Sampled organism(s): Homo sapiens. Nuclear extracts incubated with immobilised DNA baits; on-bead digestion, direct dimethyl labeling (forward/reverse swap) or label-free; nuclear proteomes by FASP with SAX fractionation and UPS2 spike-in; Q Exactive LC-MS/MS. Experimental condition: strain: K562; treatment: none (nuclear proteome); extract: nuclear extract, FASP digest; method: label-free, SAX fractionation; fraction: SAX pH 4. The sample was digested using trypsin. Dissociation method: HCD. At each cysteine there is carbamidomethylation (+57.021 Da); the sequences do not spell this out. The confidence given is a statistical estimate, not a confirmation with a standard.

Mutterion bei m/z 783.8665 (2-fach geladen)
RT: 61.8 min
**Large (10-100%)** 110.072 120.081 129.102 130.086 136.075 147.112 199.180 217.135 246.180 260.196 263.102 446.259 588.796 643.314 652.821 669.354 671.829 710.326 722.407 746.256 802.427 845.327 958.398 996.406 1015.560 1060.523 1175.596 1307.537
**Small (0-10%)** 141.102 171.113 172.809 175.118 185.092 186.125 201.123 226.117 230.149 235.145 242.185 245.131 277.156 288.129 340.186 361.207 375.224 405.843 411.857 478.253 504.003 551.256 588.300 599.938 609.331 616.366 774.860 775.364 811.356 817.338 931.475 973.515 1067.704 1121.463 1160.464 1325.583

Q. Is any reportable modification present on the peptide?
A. Yes, the peptide carries deamidation on N2.

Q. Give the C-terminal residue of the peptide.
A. The residue is lysine (K).

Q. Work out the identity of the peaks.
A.
y1+	147.112
y2+	260.196
y3+	375.224
y4+	446.259
y5+	609.331
y6+	722.407
y9+	1015.560
y10+	1175.596
y10++	588.300
y11++	652.821
y12++	710.326
b2+	263.102
b6+	746.256
b7+	845.327
b8+	958.398
b9+	1121.463
b11+	1307.537
y1-H2O+	129.102
y1-NH3+	130.086
y2-H2O+	242.185
parent-H2O++	774.860
parent-NH3++	775.364
int LY	277.156
H immonium	110.072
F immonium	120.081
Y immonium	136.075

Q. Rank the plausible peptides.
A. FN[Deamidated]ECGHVLYADIK
Estimated probability: 0.99

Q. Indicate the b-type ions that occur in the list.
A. b2, b6, b7, b8, b9 and b11.